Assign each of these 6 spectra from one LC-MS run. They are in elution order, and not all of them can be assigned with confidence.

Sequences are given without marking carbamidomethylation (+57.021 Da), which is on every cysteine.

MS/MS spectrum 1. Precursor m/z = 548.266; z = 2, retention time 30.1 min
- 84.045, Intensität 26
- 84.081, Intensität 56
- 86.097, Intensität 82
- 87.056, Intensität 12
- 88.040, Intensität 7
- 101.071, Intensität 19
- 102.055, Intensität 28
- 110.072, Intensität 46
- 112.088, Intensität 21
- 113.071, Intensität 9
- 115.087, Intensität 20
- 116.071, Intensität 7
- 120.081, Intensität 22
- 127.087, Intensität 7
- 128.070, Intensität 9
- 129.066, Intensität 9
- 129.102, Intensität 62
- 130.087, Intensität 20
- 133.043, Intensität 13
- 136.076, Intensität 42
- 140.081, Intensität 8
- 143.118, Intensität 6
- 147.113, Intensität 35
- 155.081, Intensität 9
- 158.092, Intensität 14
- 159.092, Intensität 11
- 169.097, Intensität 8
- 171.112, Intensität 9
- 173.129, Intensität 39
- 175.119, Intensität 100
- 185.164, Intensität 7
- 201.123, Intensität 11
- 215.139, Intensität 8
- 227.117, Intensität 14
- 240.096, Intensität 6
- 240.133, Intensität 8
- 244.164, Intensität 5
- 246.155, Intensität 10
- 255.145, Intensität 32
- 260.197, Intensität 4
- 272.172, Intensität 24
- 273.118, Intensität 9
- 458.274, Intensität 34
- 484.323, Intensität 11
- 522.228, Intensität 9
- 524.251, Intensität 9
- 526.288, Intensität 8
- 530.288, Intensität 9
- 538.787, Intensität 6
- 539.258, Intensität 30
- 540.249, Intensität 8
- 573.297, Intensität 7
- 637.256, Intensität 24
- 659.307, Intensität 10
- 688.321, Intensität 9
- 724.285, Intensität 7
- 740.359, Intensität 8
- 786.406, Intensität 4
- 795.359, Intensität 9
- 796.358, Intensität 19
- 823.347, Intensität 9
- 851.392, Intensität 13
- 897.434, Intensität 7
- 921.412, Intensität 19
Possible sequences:
1. SRYDDSVPR picked at isotope +1 [0.99]
Modified residues: none
Molecular formula: C45H71N15O17
Calculated mass: 1093.5152 Da
Matched intensity: 36%
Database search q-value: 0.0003
Annotated peaks:
- 84.045, Intensität 26 n/a
- 84.081, Intensität 56 n/a
- 86.097, Intensität 82 n/a
- 87.056, Intensität 12 n/a
- 88.040, Intensität 7 immonium D
- 101.071, Intensität 19 n/a
- 102.055, Intensität 28 n/a
- 110.072, Intensität 46 n/a
- 112.088, Intensität 21 immonium R-NH3
- 113.071, Intensität 9 n/a
- 115.087, Intensität 20 n/a
- 116.071, Intensität 7 n/a
- 120.081, Intensität 22 n/a
- 127.087, Intensität 7 n/a
- 128.070, Intensität 9 n/a
- 129.066, Intensität 9 n/a
- 129.102, Intensität 62 n/a
- 130.087, Intensität 20 n/a
- 133.043, Intensität 13 n/a
- 136.076, Intensität 42 immonium Y
- 140.081, Intensität 8 n/a
- 143.118, Intensität 6 n/a
- 147.113, Intensität 35 n/a
- 155.081, Intensität 9 n/a
- 158.092, Intensität 14 y1-NH3
- 159.092, Intensität 11 n/a
- 169.097, Intensität 8 n/a
- 171.112, Intensität 9 n/a
- 173.129, Intensität 39 n/a
- 175.119, Intensität 100 y1
- 185.164, Intensität 7 n/a
- 201.123, Intensität 11 n/a
- 215.139, Intensität 8 n/a
- 227.117, Intensität 14 b2-NH3
- 240.096, Intensität 6 n/a
- 240.133, Intensität 8 n/a
- 244.164, Intensität 5 n/a
- 246.155, Intensität 10 n/a
- 255.145, Intensität 32 y2-NH3
- 260.197, Intensität 4 n/a
- 272.172, Intensität 24 y2
- 273.118, Intensität 9 n/a
- 458.274, Intensität 34 y4
- 484.323, Intensität 11 n/a
- 522.228, Intensität 9 b4
- 524.251, Intensität 9 n/a
- 526.288, Intensität 8 n/a
- 530.288, Intensität 9 n/a
- 538.787, Intensität 6 n/a
- 539.258, Intensität 30 precursor-NH3²⁺
- 540.249, Intensität 8 n/a
- 573.297, Intensität 7 y5
- 637.256, Intensität 24 b5
- 659.307, Intensität 10 n/a
- 688.321, Intensität 9 y6
- 724.285, Intensität 7 b6
- 740.359, Intensität 8 n/a
- 786.406, Intensität 4 n/a
- 795.359, Intensität 9 a7
- 796.358, Intensität 19 a7 isotope
- 823.347, Intensität 9 b7
- 851.392, Intensität 13 y7
- 897.434, Intensität 7 n/a
- 921.412, Intensität 19 n/a

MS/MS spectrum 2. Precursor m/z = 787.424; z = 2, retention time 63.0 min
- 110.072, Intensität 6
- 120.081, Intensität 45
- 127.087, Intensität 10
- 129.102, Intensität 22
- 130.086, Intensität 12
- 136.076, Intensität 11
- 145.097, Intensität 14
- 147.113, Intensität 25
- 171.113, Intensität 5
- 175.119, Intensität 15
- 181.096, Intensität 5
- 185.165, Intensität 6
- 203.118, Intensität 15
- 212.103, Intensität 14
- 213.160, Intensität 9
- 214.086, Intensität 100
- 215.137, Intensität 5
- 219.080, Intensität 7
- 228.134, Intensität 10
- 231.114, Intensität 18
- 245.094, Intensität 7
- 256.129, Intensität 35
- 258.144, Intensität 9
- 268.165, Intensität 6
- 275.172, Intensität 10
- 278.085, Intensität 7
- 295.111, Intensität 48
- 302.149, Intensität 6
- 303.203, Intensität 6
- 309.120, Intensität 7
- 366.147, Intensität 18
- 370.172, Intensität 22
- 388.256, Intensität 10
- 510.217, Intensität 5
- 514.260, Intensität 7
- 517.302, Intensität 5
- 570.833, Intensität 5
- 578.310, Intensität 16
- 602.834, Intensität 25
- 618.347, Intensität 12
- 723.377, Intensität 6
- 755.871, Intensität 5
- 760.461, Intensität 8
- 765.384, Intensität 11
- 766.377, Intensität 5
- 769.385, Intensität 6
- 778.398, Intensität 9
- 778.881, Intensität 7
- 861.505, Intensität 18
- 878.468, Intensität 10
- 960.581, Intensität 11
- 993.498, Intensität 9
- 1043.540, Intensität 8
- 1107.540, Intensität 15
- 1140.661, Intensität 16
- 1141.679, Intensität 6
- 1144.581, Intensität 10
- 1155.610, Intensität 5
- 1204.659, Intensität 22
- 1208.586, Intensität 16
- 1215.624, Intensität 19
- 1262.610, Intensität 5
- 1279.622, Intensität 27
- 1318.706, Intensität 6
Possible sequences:
1. [Delta:H(2)C(2)]-TQNPM[Oxidation]VTGTSVLGVK [0.85]
2. none of these [0.15]
Modified residues: an acetaldehyde adduct on the N-terminus and oxidation on M5
Calculated mass: 1572.8181 Da
Matched intensity: 29%
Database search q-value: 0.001
Annotated peaks:
- 110.072, Intensität 6 n/a
- 120.081, Intensität 45 n/a
- 127.087, Intensität 10 n/a
- 129.102, Intensität 22 y1-H2O
- 130.086, Intensität 12 y1-NH3
- 136.076, Intensität 11 n/a
- 145.097, Intensität 14 n/a
- 147.113, Intensität 25 y1
- 171.113, Intensität 5 n/a
- 175.119, Intensität 15 n/a
- 181.096, Intensität 5 n/a
- 185.165, Intensität 6 n/a
- 203.118, Intensität 15 n/a
- 212.103, Intensität 14 n/a
- 213.160, Intensität 9 n/a
- 214.086, Intensität 100 n/a
- 215.137, Intensität 5 n/a
- 219.080, Intensität 7 n/a
- 228.134, Intensität 10 a2
- 231.114, Intensität 18 n/a
- 245.094, Intensität 7 n/a
- 256.129, Intensität 35 b2
- 258.144, Intensität 9 int VTG
- 268.165, Intensität 6 n/a
- 275.172, Intensität 10 n/a
- 278.085, Intensität 7 n/a
- 295.111, Intensität 48 n/a
- 302.149, Intensität 6 n/a
- 303.203, Intensität 6 y3
- 309.120, Intensität 7 n/a
- 366.147, Intensität 18 n/a
- 370.172, Intensität 22 b3
- 388.256, Intensität 10 n/a
- 510.217, Intensität 5 n/a
- 514.260, Intensität 7 n/a
- 517.302, Intensität 5 n/a
- 570.833, Intensität 5 y12-CH4SO²⁺
- 578.310, Intensität 16 n/a
- 602.834, Intensität 25 y12²⁺
- 618.347, Intensität 12 n/a
- 723.377, Intensität 6 n/a
- 755.871, Intensität 5 n/a
- 760.461, Intensität 8 y8
- 765.384, Intensität 11 n/a
- 766.377, Intensität 5 n/a
- 769.385, Intensität 6 n/a
- 778.398, Intensität 9 n/a
- 778.881, Intensität 7 n/a
- 861.505, Intensität 18 y9
- 878.468, Intensität 10 n/a
- 960.581, Intensität 11 y10
- 993.498, Intensität 9 n/a
- 1043.540, Intensität 8 n/a
- 1107.540, Intensität 15 n/a
- 1140.661, Intensität 16 y12-CH4SO
- 1141.679, Intensität 6 n/a
- 1144.581, Intensität 10 n/a
- 1155.610, Intensität 5 n/a
- 1204.659, Intensität 22 y12
- 1208.586, Intensität 16 n/a
- 1215.624, Intensität 19 n/a
- 1262.610, Intensität 5 n/a
- 1279.622, Intensität 27 n/a
- 1318.706, Intensität 6 y13

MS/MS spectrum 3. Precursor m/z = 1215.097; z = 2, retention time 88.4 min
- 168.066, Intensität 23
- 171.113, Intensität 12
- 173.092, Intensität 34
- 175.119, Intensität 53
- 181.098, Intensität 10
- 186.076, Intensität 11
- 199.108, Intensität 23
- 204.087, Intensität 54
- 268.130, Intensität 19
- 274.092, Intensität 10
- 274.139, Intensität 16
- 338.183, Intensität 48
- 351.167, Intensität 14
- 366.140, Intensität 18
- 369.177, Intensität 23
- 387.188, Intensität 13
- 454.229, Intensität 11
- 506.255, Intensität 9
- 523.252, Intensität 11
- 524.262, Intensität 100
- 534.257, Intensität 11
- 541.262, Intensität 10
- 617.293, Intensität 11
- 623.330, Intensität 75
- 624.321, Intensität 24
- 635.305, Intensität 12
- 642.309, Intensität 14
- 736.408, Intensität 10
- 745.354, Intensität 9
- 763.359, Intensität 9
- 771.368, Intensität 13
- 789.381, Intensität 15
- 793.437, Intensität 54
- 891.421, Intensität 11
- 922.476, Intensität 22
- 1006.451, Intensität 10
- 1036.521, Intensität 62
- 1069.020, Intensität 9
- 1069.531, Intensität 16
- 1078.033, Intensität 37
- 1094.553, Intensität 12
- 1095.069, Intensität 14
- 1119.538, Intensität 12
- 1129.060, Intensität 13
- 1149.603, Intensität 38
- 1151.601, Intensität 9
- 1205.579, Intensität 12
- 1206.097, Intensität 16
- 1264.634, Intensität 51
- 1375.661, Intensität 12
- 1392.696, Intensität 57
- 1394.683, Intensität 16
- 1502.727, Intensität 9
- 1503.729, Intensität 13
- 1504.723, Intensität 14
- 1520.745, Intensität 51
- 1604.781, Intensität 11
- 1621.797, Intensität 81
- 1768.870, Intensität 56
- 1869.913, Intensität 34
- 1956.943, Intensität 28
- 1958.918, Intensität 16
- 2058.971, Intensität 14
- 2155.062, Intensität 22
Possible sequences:
1. TATPTSTFTQQDINEGIVWYR picked at isotope +1 [0.99]
Modified residues: none
Molecular formula: C108H162N28O36
Calculated mass: 2427.1707 Da
Matched intensity: 75%
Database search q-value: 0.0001
Annotated peaks:
- 168.066, Intensität 23 n/a
- 171.113, Intensität 12 int GI
- 173.092, Intensität 34 b2
- 175.119, Intensität 53 y1
- 181.098, Intensität 10 int TP-H2O
- 186.076, Intensität 11 n/a
- 199.108, Intensität 23 int TP
- 204.087, Intensität 54 n/a
- 268.130, Intensität 19 n/a
- 274.092, Intensität 10 n/a
- 274.139, Intensität 16 b3
- 338.183, Intensität 48 y2
- 351.167, Intensität 14 n/a
- 366.140, Intensität 18 n/a
- 369.177, Intensität 23 n/a
- 387.188, Intensität 13 int TPTS
- 454.229, Intensität 11 b5-H2O
- 506.255, Intensität 9 y3-H2O
- 523.252, Intensität 11 n/a
- 524.262, Intensität 100 y3
- 534.257, Intensität 11 int PTSTF
- 541.262, Intensität 10 b6-H2O
- 617.293, Intensität 11 n/a
- 623.330, Intensität 75 y4
- 624.321, Intensität 24 n/a
- 635.305, Intensität 12 int PTSTFT
- 642.309, Intensität 14 b7-H2O
- 736.408, Intensität 10 y5
- 745.354, Intensität 9 n/a
- 763.359, Intensität 9 n/a
- 771.368, Intensität 13 n/a
- 789.381, Intensität 15 b8-H2O
- 793.437, Intensität 54 y6
- 891.421, Intensität 11 n/a
- 922.476, Intensität 22 y7
- 1006.451, Intensität 10 n/a
- 1036.521, Intensität 62 y8
- 1069.020, Intensität 9 y18-H2O²⁺
- 1069.531, Intensität 16 y18-H2O²⁺ isotope
- 1078.033, Intensität 37 y18²⁺
- 1094.553, Intensität 12 n/a
- 1095.069, Intensität 14 n/a
- 1119.538, Intensität 12 y19-H2O²⁺
- 1129.060, Intensität 13 n/a
- 1149.603, Intensität 38 y9
- 1151.601, Intensität 9 n/a
- 1205.579, Intensität 12 precursor-H2O²⁺
- 1206.097, Intensität 16 n/a
- 1264.634, Intensität 51 y10
- 1375.661, Intensität 12 n/a
- 1392.696, Intensität 57 y11
- 1394.683, Intensität 16 n/a
- 1502.727, Intensität 9 y12-H2O
- 1503.729, Intensität 13 y12-NH3
- 1504.723, Intensität 14 y12-NH3 isotope
- 1520.745, Intensität 51 y12
- 1604.781, Intensität 11 y13-NH3
- 1621.797, Intensität 81 y13
- 1768.870, Intensität 56 y14
- 1869.913, Intensität 34 y15
- 1956.943, Intensität 28 y16
- 1958.918, Intensität 16 n/a
- 2058.971, Intensität 14 n/a
- 2155.062, Intensität 22 y18

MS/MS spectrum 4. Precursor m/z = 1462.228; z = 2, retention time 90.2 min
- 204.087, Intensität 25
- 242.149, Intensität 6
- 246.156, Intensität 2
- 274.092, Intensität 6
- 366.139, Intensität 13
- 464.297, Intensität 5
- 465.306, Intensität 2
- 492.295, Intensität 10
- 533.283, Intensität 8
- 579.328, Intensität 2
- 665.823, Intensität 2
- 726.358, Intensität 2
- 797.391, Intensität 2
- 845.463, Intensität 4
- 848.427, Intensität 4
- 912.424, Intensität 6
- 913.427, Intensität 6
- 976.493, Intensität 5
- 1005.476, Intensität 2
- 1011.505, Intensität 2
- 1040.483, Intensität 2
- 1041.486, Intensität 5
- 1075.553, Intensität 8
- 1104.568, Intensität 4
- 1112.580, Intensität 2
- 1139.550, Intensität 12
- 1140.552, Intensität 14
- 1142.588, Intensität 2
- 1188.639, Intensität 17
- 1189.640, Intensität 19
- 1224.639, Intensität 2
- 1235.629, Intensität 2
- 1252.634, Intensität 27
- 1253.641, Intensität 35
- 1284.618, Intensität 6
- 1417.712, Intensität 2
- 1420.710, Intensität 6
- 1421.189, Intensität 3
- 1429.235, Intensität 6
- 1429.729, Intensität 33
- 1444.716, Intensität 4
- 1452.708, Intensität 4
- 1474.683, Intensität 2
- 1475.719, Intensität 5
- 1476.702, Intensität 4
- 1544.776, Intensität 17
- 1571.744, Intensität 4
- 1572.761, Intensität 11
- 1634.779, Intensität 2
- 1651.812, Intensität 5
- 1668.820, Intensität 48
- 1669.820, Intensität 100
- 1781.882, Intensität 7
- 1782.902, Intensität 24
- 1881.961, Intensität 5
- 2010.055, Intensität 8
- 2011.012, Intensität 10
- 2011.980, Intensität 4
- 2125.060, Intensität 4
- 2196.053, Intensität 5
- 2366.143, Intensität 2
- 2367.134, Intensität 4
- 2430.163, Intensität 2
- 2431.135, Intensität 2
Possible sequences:
1. LQIHSM[Oxidation]ADQVLPPGWQ[Deamidated]EEQAITWAR picked at isotope +2 [0.75]
2. LQIHSM[Oxidation]ADQVLPPGWQEEQAITWAR picked at isotope +3 [0.10]
A deamidated peptide is hard to tell from a heavier isotope of the unmodified one.
Annotated peaks for the leading candidate:
- 204.087, Intensität 25 n/a
- 242.149, Intensität 6 b2
- 246.156, Intensität 2 y2
- 274.092, Intensität 6 n/a
- 366.139, Intensität 13 n/a
- 464.297, Intensität 5 a4
- 465.306, Intensität 2 n/a
- 492.295, Intensität 10 b4
- 533.283, Intensität 8 y4
- 579.328, Intensität 2 b5
- 665.823, Intensität 2 n/a
- 726.358, Intensität 2 b6
- 797.391, Intensität 2 b7
- 845.463, Intensität 4 y7
- 848.427, Intensität 4 b8-CH4SO
- 912.424, Intensität 6 b8
- 913.427, Intensität 6 b8 isotope
- 976.493, Intensität 5 n/a
- 1005.476, Intensität 2 n/a
- 1011.505, Intensität 2 n/a
- 1040.483, Intensität 2 b9
- 1041.486, Intensität 5 b9 isotope
- 1075.553, Intensität 8 b10-CH4SO
- 1104.568, Intensität 4 n/a
- 1112.580, Intensität 2 n/a
- 1139.550, Intensität 12 b10
- 1140.552, Intensität 14 b10 isotope
- 1142.588, Intensität 2 n/a
- 1188.639, Intensität 17 b11-CH4SO
- 1189.640, Intensität 19 b11-CH4SO isotope
- 1224.639, Intensität 2 a11
- 1235.629, Intensität 2 b11-NH3
- 1252.634, Intensität 27 b11
- 1253.641, Intensität 35 b11 isotope
- 1284.618, Intensität 6 n/a
- 1417.712, Intensität 2 n/a
- 1420.710, Intensität 6 n/a
- 1421.189, Intensität 3 n/a
- 1429.235, Intensität 6 n/a
- 1429.729, Intensität 33 b13-NH3
- 1444.716, Intensität 4 n/a
- 1452.708, Intensität 4 precursor-NH3²⁺
- 1474.683, Intensität 2 n/a
- 1475.719, Intensität 5 y12
- 1476.702, Intensität 4 n/a
- 1544.776, Intensität 17 n/a
- 1571.744, Intensität 4 n/a
- 1572.761, Intensität 11 y13
- 1634.779, Intensität 2 n/a
- 1651.812, Intensität 5 y14-H2O
- 1668.820, Intensität 48 n/a
- 1669.820, Intensität 100 y14
- 1781.882, Intensität 7 n/a
- 1782.902, Intensität 24 y15
- 1881.961, Intensität 5 y16
- 2010.055, Intensität 8 n/a
- 2011.012, Intensität 10 n/a
- 2011.980, Intensität 4 n/a
- 2125.060, Intensität 4 y18
- 2196.053, Intensität 5 y19
- 2366.143, Intensität 2 y21-CH4SO
- 2367.134, Intensität 4 y21-CH4SO isotope
- 2430.163, Intensität 2 y21
- 2431.135, Intensität 2 n/a

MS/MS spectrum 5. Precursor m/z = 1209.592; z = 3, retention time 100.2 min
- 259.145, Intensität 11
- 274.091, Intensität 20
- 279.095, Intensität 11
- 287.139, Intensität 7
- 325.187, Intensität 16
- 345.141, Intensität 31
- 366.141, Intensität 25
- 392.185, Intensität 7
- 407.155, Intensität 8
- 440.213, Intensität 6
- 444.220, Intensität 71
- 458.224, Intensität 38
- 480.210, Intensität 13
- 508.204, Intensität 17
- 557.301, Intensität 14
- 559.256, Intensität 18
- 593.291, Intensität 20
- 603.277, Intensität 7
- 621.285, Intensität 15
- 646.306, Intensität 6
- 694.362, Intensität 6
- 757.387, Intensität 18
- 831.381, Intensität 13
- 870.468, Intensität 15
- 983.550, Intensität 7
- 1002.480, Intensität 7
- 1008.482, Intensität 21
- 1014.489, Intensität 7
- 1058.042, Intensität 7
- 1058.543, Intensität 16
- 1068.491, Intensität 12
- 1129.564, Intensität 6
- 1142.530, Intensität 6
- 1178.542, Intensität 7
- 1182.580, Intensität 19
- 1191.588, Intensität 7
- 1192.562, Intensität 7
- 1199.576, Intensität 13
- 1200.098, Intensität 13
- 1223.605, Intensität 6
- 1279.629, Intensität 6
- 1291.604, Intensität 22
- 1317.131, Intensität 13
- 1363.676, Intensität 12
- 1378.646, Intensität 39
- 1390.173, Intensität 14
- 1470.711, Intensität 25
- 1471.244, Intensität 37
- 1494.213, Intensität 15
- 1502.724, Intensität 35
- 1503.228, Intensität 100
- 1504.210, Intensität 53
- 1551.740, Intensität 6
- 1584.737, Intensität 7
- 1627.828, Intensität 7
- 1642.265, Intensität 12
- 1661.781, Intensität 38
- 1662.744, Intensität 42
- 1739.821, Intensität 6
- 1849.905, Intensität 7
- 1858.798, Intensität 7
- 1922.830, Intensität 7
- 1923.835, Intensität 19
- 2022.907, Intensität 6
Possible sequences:
1. ITQDYPQFGEVVLLVN[Deamidated]M[Oxidation]PADSPADEGQHLPDGR picked at isotope +1 [0.45]
2. ITQDYPQFGEVVLLVNM[Oxidation]PADSPADEGQHLPDGR picked at isotope +2 [0.40]
3. ITQDYPQ[Deamidated]FGEVVLLVNM[Oxidation]PADSPADEGQHLPDGR picked at isotope +1 [0.05]
A deamidated peptide is hard to tell from a heavier isotope of the unmodified one.
Annotated peaks for the leading candidate:
- 259.145, Intensität 11 n/a
- 274.091, Intensität 20 n/a
- 279.095, Intensität 11 int DY
- 287.139, Intensität 7 n/a
- 325.187, Intensität 16 b3-H2O
- 345.141, Intensität 31 int TQD
- 366.141, Intensität 25 n/a
- 392.185, Intensität 7 n/a
- 407.155, Intensität 8 int QDY
- 440.213, Intensität 6 b4-H2O
- 444.220, Intensität 71 y4
- 458.224, Intensität 38 b4
- 480.210, Intensität 13 n/a
- 508.204, Intensität 17 int TQDY
- 557.301, Intensität 14 y5
- 559.256, Intensität 18 n/a
- 593.291, Intensität 20 a5
- 603.277, Intensität 7 b5-H2O
- 621.285, Intensität 15 b5
- 646.306, Intensität 6 y12²⁺
- 694.362, Intensität 6 y6
- 757.387, Intensität 18 n/a
- 831.381, Intensität 13 y16²⁺
- 870.468, Intensität 15 n/a
- 983.550, Intensität 7 n/a
- 1002.480, Intensität 7 n/a
- 1008.482, Intensität 21 y9
- 1014.489, Intensität 7 n/a
- 1058.042, Intensität 7 n/a
- 1058.543, Intensität 16 n/a
- 1068.491, Intensität 12 y20²⁺
- 1129.564, Intensität 6 n/a
- 1142.530, Intensität 6 n/a
- 1178.542, Intensität 7 n/a
- 1182.580, Intensität 19 n/a
- 1191.588, Intensität 7 n/a
- 1192.562, Intensität 7 n/a
- 1199.576, Intensität 13 n/a
- 1200.098, Intensität 13 n/a
- 1223.605, Intensität 6 n/a
- 1279.629, Intensität 6 y24-H2O²⁺
- 1291.604, Intensität 22 y12
- 1317.131, Intensität 13 y25²⁺
- 1363.676, Intensität 12 n/a
- 1378.646, Intensität 39 y13
- 1390.173, Intensität 14 n/a
- 1470.711, Intensität 25 n/a
- 1471.244, Intensität 37 n/a
- 1494.213, Intensität 15 y28-H2O²⁺
- 1502.724, Intensität 35 n/a
- 1503.228, Intensität 100 y28²⁺
- 1504.210, Intensität 53 n/a
- 1551.740, Intensität 6 n/a
- 1584.737, Intensität 7 y29²⁺
- 1627.828, Intensität 7 n/a
- 1642.265, Intensität 12 y30²⁺
- 1661.781, Intensität 38 y16
- 1662.744, Intensität 42 n/a
- 1739.821, Intensität 6 n/a
- 1849.905, Intensität 7 n/a
- 1858.798, Intensität 7 n/a
- 1922.830, Intensität 7 n/a
- 1923.835, Intensität 19 y18
- 2022.907, Intensität 6 y19

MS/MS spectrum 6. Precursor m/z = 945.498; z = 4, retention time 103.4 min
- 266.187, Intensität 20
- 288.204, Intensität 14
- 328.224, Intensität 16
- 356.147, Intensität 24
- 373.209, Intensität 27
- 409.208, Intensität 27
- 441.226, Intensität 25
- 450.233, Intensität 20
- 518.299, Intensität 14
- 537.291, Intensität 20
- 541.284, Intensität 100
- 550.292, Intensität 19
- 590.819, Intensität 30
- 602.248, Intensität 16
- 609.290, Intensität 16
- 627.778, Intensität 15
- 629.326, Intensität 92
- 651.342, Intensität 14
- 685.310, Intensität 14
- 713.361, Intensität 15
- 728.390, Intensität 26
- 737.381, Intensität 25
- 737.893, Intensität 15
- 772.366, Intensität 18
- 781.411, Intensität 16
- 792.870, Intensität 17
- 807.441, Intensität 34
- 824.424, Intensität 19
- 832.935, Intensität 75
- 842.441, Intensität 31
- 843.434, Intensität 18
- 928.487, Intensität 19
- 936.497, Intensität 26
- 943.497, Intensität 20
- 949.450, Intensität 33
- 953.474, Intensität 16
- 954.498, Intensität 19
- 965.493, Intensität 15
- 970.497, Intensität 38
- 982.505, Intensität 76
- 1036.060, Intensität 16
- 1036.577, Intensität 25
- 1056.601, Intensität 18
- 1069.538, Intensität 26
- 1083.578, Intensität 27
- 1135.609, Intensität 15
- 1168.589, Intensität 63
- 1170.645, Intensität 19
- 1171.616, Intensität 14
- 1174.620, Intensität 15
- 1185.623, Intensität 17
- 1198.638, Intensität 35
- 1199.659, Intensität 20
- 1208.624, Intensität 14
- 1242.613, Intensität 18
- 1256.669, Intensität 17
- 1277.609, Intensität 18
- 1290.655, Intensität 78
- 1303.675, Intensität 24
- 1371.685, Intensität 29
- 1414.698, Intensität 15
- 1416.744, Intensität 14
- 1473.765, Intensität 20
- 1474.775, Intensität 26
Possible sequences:
1. M[Oxidation]RPHIFTLSVPFPTPLEAEIAHGSLAPDAEPHQR picked at isotope +1 [0.90]
Modified residues: oxidation on M1
Molecular formula: C170H261N47O49S
Calculated mass: 3776.9097 Da
Matched intensity: 30%
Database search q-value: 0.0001
Annotated peaks:
- 266.187, Intensität 20 n/a
- 288.204, Intensität 14 n/a
- 328.224, Intensität 16 n/a
- 356.147, Intensität 24 n/a
- 373.209, Intensität 27 n/a
- 409.208, Intensität 27 n/a
- 441.226, Intensität 25 b7-H2O²⁺
- 450.233, Intensität 20 b7²⁺
- 518.299, Intensität 14 n/a
- 537.291, Intensität 20 y4
- 541.284, Intensität 100 b9-H2O²⁺
- 550.292, Intensität 19 b9²⁺
- 590.819, Intensität 30 b10-H2O²⁺
- 602.248, Intensität 16 n/a
- 609.290, Intensität 16 n/a
- 627.778, Intensität 15 n/a
- 629.326, Intensität 92 n/a
- 651.342, Intensität 14 b5
- 685.310, Intensität 14 n/a
- 713.361, Intensität 15 y20³⁺
- 728.390, Intensität 26 n/a
- 737.381, Intensität 25 n/a
- 737.893, Intensität 15 n/a
- 772.366, Intensität 18 n/a
- 781.411, Intensität 16 n/a
- 792.870, Intensität 17 n/a
- 807.441, Intensität 34 n/a
- 824.424, Intensität 19 n/a
- 832.935, Intensität 75 n/a
- 842.441, Intensität 31 n/a
- 843.434, Intensität 18 n/a
- 928.487, Intensität 19 n/a
- 936.497, Intensität 26 n/a
- 943.497, Intensität 20 n/a
- 949.450, Intensität 33 y8
- 953.474, Intensität 16 n/a
- 954.498, Intensität 19 n/a
- 965.493, Intensität 15 n/a
- 970.497, Intensität 38 n/a
- 982.505, Intensität 76 n/a
- 1036.060, Intensität 16 n/a
- 1036.577, Intensität 25 n/a
- 1056.601, Intensität 18 n/a
- 1069.538, Intensität 26 y20²⁺
- 1083.578, Intensität 27 n/a
- 1135.609, Intensität 15 n/a
- 1168.589, Intensität 63 y22²⁺
- 1170.645, Intensität 19 a10
- 1171.616, Intensität 14 n/a
- 1174.620, Intensität 15 n/a
- 1185.623, Intensität 17 n/a
- 1198.638, Intensität 35 b10
- 1199.659, Intensität 20 n/a
- 1208.624, Intensität 14 n/a
- 1242.613, Intensität 18 n/a
- 1256.669, Intensität 17 n/a
- 1277.609, Intensität 18 n/a
- 1290.655, Intensität 78 y24²⁺
- 1303.675, Intensität 24 n/a
- 1371.685, Intensität 29 n/a
- 1414.698, Intensität 15 y13
- 1416.744, Intensität 14 n/a
- 1473.765, Intensität 20 n/a
- 1474.775, Intensität 26 n/a

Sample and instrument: Species: Homo sapiens. Digestion: trypsin. MS instrument: Q Exactive Plus | fragmentation: HCD.